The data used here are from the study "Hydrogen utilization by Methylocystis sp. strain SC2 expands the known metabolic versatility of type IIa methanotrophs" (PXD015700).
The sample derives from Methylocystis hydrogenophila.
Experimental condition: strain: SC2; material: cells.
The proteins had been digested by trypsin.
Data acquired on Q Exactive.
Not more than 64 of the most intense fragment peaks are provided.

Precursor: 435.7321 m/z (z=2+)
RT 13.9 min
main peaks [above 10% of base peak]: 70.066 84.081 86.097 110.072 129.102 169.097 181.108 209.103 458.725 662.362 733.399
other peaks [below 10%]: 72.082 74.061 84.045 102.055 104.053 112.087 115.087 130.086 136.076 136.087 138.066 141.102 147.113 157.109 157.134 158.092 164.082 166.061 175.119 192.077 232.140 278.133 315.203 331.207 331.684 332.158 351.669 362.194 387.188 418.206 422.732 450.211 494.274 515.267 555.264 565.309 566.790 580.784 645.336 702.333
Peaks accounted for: 175.119 y1 | 232.140 y2 | 331.207 y3 | 494.274 y4 | 565.309 y5 | 662.362 y6 | 331.684 y6++ | 733.399 y7 | 209.103 b2 | 157.109 y1-H2O | 158.092 y1-NH3 | 645.336 y6-NH3 | 181.108 a2 | 141.102 internal-AP-CO | 169.097 internal-AP | 332.158 internal-PAY | 70.066 immonium P | 72.082 immonium V | 110.072 immonium H | 112.087 immonium R-NH3 | 136.076 immonium Y
Likeliest peptide: HAPAYVGR
Conf.: very high
Also possible: none
Mods: none; Chemical formula: C39H59N13O10; Precursor error: -1.3 ppm; Bonds covered: 7 of 7; Precursor neutral mass: 869.450 Da; Residues whose order the peaks leave open: none